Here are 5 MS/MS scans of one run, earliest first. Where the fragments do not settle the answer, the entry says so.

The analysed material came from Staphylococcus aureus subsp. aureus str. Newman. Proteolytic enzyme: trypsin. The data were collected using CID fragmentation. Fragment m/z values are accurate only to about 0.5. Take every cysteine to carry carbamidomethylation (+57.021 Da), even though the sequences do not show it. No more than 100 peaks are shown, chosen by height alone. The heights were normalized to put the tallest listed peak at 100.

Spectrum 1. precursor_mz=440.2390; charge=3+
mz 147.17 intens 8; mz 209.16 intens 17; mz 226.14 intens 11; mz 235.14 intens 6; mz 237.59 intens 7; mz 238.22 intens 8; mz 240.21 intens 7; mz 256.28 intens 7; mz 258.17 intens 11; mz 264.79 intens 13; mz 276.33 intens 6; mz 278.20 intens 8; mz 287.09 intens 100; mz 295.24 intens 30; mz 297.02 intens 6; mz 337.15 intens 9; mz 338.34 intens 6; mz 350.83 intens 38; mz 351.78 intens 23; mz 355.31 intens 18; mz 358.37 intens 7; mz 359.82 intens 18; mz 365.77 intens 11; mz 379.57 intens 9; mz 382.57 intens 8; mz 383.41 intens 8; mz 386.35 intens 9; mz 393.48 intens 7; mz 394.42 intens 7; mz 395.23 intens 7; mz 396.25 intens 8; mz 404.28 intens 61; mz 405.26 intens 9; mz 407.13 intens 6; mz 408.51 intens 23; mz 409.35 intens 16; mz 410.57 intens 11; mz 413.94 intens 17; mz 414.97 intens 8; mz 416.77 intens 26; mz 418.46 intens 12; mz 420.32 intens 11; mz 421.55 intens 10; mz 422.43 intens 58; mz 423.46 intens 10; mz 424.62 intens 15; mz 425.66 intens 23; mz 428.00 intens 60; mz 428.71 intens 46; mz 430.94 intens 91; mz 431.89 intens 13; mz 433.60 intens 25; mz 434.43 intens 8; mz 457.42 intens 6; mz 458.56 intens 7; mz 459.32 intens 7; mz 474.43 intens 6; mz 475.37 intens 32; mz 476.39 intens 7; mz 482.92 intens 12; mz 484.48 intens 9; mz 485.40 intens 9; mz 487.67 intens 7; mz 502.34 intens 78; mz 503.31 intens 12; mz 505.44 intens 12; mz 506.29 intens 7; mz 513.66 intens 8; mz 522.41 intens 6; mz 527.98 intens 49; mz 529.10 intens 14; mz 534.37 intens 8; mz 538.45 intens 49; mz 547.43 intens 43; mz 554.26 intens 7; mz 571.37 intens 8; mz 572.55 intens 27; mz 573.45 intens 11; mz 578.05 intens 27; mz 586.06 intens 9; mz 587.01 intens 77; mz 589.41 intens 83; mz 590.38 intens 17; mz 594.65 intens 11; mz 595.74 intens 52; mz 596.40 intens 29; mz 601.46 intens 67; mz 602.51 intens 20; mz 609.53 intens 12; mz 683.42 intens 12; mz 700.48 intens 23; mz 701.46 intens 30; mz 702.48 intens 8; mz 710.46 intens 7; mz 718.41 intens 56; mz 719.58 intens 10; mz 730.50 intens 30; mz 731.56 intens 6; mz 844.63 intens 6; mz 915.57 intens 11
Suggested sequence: (+26.02)-AKEFVENAKEK - 0.85
Theoretical neutral mass: 1317.6929 Da
Mass error: +1.7 ppm
From protein: UPF0337 protein SAV0840 (SAV0840, Q99VG5)
Residues the ladder does not order: A1-K2
Ion assignments:
mz,ion
589.41,y5
502.34,b4
587.01,b10(2+)
601.46,b5
404.28,y3
718.41,y6
547.43,y9(2+)
475.37,y4
295.24,y5(2+)
730.50,b6
578.05,b10-H2O(2+)
602.51,b5 iso1
359.82,y6(2+)
355.31,b3
413.94,b7-H2O(2+)
209.16,b2-NH3
590.38,y5 iso1
482.92,y8(2+)
503.31,b4 iso1
915.57,b8
226.14,b2
258.17,y2-H2O
365.77,b6(2+)
719.58,y6 iso1
386.35,y3-H2O
405.26,y3 iso1
147.17,y1
571.37,y5-H2O
238.22,y4(2+)
476.39,y4 iso1
457.42,y4-H2O
276.33,y2
844.63,b7
731.56,b6 iso1
522.41,b9(2+)

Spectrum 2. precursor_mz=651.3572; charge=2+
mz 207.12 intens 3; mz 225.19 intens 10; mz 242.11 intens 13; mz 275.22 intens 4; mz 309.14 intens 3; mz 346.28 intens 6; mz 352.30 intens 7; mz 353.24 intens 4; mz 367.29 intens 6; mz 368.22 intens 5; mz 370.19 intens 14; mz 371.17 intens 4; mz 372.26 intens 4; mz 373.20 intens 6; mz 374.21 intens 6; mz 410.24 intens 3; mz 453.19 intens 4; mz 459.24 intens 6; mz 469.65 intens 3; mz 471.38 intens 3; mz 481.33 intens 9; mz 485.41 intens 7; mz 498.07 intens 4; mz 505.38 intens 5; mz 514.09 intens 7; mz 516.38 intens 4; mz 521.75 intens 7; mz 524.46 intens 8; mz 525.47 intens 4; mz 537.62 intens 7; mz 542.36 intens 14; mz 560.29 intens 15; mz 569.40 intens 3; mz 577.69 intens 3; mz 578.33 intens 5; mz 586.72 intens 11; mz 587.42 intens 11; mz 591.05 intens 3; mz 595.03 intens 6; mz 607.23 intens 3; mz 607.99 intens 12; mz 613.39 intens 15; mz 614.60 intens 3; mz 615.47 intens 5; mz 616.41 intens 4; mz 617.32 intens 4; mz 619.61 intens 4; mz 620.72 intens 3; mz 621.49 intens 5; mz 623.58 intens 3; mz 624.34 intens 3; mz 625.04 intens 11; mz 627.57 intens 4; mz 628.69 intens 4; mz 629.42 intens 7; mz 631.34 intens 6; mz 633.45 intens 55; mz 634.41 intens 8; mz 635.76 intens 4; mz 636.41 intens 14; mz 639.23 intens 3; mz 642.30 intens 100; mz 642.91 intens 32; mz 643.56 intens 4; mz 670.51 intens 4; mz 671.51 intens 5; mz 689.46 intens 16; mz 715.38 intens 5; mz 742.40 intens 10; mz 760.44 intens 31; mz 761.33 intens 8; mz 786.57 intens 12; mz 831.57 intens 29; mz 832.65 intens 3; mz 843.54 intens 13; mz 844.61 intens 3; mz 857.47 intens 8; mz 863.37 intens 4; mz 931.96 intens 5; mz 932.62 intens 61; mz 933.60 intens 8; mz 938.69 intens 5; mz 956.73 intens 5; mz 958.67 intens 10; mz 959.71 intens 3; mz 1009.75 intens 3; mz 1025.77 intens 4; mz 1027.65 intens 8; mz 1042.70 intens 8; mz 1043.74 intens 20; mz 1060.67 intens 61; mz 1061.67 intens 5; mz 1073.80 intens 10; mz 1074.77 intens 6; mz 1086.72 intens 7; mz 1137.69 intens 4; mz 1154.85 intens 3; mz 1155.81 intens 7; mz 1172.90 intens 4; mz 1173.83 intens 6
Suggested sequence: (+26.02)-SKQTAAETLAQK - 0.65
Ion assignments:
mz,ion
642.30,precursor-H2O(2+)
932.62,y9
1060.67,y10
760.44,y7
831.57,y8
689.46,y6
560.29,y5
613.39,b6
370.19,b3
542.36,b5
843.54,b8
242.11,b2
225.19,b2-NH3
742.40,b7
524.46,b5-H2O
933.60,y9 iso1
1027.65,b10
761.33,y7 iso1
1042.70,y10-H2O
352.30,b3-H2O
459.24,y4
346.28,y3
1061.67,y10 iso1
671.51,y6-H2O
275.22,y2
371.17,b3 iso1
1137.69,b11-H2O
832.65,y8 iso1
471.38,b4
844.61,b8 iso1

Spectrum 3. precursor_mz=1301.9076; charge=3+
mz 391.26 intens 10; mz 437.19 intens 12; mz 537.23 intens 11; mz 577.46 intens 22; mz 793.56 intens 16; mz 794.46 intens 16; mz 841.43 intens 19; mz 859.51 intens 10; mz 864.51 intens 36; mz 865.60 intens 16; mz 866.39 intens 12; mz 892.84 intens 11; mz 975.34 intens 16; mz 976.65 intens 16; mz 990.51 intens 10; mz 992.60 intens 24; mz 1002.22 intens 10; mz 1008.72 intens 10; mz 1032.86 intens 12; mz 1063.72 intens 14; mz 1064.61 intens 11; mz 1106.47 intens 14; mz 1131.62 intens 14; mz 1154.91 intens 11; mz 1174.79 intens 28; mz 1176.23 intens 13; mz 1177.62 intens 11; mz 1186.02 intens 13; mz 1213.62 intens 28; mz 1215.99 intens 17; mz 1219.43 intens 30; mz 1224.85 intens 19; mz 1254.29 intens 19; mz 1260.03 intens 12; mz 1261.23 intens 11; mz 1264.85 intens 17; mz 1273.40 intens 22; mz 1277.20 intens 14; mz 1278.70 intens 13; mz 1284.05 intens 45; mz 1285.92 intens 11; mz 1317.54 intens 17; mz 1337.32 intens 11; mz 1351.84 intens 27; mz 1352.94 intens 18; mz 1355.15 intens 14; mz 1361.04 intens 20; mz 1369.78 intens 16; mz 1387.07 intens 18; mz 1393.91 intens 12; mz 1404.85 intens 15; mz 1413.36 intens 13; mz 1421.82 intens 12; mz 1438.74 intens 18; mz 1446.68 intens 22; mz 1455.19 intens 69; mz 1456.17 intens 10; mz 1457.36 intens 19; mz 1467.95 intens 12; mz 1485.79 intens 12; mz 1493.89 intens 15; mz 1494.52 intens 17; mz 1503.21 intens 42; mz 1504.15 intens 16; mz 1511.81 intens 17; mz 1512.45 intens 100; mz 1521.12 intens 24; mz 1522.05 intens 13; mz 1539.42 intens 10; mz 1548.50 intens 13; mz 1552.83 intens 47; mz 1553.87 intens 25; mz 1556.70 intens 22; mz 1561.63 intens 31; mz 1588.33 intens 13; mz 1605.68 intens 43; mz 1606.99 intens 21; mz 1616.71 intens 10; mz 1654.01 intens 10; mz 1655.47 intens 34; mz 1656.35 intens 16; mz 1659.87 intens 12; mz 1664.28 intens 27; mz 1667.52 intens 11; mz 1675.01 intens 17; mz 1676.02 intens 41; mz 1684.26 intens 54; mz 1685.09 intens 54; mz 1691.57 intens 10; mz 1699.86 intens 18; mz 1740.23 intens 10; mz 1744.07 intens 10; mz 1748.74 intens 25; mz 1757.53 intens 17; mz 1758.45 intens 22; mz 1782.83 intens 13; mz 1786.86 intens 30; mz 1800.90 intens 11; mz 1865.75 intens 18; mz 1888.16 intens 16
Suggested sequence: SGSTGFGTSVNTSSN(+0.98)ATSKDESFTSNSSNAQATDSVSER - 0.80
Ion assignments:
mz,ion
1512.45,y29(2+)
1455.19,y28(2+)
1684.26,y33(2+)
1552.83,y15
1605.68,y31(2+)
864.51,y8
1561.63,y30(2+)
1351.84,y13
1664.28,b34(2+)
1553.87,y15 iso1
992.60,y9
577.46,y5
1606.99,b33(2+)
1224.85,y23(2+)
1352.94,y13 iso1
1438.74,b16-H2O
1865.75,b38(2+)
1757.53,b36(2+)
793.56,y7
865.60,y8 iso1
1404.85,y27(2+)
1355.15,b28-H2O(2+)
1277.20,b26(2+)
1063.72,y10
1177.62,y11
1800.90,y17
1064.61,y10 iso1
391.26,y3

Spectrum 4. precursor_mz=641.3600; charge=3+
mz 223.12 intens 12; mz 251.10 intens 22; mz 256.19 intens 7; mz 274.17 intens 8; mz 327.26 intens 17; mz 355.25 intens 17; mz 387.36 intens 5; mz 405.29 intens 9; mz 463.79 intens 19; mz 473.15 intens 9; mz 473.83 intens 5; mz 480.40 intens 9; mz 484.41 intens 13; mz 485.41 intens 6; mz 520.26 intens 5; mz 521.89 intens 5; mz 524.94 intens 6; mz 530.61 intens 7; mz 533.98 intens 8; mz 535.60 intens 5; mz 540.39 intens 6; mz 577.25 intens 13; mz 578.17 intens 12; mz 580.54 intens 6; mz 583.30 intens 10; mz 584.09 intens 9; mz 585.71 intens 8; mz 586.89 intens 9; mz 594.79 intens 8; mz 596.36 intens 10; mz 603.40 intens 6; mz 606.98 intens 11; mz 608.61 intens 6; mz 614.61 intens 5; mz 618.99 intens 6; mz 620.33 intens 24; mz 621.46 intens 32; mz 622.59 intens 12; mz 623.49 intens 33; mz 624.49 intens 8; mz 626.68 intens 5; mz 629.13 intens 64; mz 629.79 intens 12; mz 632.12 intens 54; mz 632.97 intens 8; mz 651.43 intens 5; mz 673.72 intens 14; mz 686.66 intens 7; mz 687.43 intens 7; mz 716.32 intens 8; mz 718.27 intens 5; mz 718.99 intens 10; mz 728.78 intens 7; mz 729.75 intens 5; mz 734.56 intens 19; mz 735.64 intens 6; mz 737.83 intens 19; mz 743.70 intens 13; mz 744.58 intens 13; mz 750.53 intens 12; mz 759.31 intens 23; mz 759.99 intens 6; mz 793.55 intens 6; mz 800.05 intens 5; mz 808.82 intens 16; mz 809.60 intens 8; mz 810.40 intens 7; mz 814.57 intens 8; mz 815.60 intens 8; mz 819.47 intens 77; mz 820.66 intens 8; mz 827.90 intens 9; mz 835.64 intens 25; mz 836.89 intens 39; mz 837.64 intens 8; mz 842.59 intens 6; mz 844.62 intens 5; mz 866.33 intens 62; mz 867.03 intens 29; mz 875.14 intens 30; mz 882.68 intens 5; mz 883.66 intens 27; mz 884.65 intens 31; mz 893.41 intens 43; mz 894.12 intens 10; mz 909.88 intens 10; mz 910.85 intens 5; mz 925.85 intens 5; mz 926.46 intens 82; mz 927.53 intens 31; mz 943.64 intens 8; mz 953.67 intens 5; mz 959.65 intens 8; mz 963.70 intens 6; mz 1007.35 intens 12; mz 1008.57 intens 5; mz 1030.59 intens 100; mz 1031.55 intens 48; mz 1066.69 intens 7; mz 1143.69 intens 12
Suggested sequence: K(+8.01)ISK(+8.01)EELDQTLTDLHK(+8.01) - 0.99
Theoretical neutral mass: 1921.0583 Da
Mass error: -0.0 ppm
From protein: 5-methyltetrahydropteroyltriglutamate--homocysteine methyltransferase (metE, A6QE38)
Residues the ladder does not order: K4-L7, L14-H15
Ion assignments:
mz,ion
893.41,y15(2+)
836.89,y14(2+)
621.46,y5
884.65,b15(2+)
835.64,y7
734.56,y6
750.53,b13-H2O(2+)
622.59,y5 iso1
596.36,y10(2+) or y15(3+)
405.29,y3
480.40,b8(2+)
959.65,b8
793.55,y13(2+)
735.64,y6 iso1
963.70,y8
603.40,y5-H2O
651.43,b11(2+)
844.62,b7
520.26,y4
387.36,y3-H2O

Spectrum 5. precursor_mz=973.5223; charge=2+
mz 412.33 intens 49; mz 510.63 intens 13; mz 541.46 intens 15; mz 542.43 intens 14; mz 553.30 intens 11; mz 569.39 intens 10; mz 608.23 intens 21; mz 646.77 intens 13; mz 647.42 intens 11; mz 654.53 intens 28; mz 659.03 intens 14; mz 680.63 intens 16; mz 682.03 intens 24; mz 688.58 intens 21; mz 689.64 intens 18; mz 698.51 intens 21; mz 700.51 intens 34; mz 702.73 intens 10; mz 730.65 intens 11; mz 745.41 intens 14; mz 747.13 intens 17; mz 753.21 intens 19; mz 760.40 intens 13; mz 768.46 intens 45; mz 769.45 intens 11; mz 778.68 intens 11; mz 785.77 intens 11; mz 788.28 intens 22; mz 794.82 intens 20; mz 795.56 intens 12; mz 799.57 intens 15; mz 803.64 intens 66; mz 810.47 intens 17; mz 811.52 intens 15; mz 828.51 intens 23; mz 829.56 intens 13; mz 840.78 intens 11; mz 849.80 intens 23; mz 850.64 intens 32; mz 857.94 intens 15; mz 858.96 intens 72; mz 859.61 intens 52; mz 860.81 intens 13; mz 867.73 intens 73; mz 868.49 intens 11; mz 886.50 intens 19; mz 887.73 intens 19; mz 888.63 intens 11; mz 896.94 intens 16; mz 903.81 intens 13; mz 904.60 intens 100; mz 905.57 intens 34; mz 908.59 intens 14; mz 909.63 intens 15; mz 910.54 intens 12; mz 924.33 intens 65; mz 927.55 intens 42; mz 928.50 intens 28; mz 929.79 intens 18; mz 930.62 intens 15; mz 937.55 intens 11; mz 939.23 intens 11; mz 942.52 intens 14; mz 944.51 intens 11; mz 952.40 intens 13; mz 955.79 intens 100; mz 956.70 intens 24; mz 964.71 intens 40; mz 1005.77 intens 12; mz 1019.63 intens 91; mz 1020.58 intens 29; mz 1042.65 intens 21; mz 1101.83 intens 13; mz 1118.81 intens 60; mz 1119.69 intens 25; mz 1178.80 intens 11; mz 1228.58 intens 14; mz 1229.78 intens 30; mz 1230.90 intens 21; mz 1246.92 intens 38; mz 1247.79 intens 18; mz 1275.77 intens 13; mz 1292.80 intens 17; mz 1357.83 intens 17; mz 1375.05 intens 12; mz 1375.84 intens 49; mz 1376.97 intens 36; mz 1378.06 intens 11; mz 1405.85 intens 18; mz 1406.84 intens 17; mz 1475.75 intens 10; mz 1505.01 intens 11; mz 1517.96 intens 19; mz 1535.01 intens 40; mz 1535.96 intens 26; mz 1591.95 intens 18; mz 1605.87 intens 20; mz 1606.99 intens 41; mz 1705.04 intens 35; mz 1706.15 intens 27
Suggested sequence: VLQTEEQVDK(+8.01)NIEGISK(+8.01) - 0.99
Theoretical neutral mass: 1945.0339 Da
Mass error: -2.0 ppm
From protein: Tyrosine--tRNA ligase (tyrS, A6QHR2)
Residues the ladder does not order: S16-K17
Ion assignments:
mz,ion
904.60,y8
1019.63,y9
867.73,y15(2+)
803.64,y14(2+)
924.33,y16(2+)
1118.81,y10
412.33,y4
1375.84,y12
768.46,y7
927.55,b8
964.71,precursor-H2O(2+)
1535.01,b13
1246.92,y11
1376.97,y12 iso1
1705.04,b15
700.51,b6
905.57,y8 iso1
1229.78,y11-NH3
1020.58,y9 iso1
928.50,b8 iso1
654.53,y6
1706.15,b15 iso1
1535.96,b13 iso1
1119.69,y10 iso1
828.51,b7
688.58,y12(2+)
1042.65,b9
1230.90,y11-NH3 iso1
1605.87,y14
753.21,y13(2+)
1405.85,b12
1247.79,y11 iso1
1591.95,b14
1406.84,b12 iso1
810.47,b7-H2O
1292.80,b11
1357.83,y12-H2O
541.46,y5
909.63,b8-H2O
829.56,b7 iso1
510.63,y9(2+)
1275.77,b11-NH3
1505.01,y13
553.30,b5-H2O
1178.80,b10
769.45,y7 iso1